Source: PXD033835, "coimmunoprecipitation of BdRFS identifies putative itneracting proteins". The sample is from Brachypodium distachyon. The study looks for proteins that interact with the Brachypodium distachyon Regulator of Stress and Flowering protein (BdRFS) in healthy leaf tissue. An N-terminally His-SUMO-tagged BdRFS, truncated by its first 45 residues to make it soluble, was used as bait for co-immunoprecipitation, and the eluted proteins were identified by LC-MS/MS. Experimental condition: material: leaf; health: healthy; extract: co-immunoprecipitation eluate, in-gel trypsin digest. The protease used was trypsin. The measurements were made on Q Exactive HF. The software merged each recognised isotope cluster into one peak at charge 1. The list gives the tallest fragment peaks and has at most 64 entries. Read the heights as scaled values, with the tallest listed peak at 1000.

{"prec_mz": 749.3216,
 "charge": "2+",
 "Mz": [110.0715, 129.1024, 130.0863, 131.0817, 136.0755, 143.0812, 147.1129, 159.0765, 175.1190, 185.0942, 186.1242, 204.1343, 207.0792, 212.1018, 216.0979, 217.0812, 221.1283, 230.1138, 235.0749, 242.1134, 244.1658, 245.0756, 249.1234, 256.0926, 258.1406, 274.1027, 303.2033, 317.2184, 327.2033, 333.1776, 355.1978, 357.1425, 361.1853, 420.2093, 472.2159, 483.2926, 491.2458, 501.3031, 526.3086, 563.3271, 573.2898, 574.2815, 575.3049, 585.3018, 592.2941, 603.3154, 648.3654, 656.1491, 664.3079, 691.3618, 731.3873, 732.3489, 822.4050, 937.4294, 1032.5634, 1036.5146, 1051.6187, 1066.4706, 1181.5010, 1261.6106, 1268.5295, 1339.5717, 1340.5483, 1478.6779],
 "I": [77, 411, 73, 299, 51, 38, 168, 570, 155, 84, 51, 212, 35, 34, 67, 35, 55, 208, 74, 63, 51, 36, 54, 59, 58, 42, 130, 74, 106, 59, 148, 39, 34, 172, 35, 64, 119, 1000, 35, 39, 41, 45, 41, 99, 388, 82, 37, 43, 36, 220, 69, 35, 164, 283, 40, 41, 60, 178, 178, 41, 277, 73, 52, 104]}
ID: SAASDEDMVTASGEK
ID confidence: 98%
Modified residues: none | Monoisotopic mass: 1496.6301 Da | Precursor error: -0.9 ppm | Backbone bonds with an ion: 12 of 14 | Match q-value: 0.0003 | Protein: MI domain-containing protein (LOC100824453, I1IYZ0) | Protein's organism: Brachypodium distachyon
Annotation:
- y1, 147.1129
- y3, 333.1776
- y4, 420.2093
- y5, 491.2458
- y6, 592.2941
- y7, 691.3618
- y8, 822.4050
- y9, 937.4294
- y10, 1066.4706
- y11, 1181.5010
- y12, 1268.5295
- y13, 1339.5717
- b2, 159.0765
- b3, 230.1138
- y1-H2O, 129.1024
- y1-NH3, 130.0863
- y6-H2O, 574.2815
- b3-H2O, 212.1018
- a2, 131.0817
- internal-AA, 143.0812
- internal-ASG, 216.0979
- internal-DE-CO, 217.0812
- internal-DE, 245.0756
- internal-ASD-H2O, 256.0926
- internal-ASD, 274.1027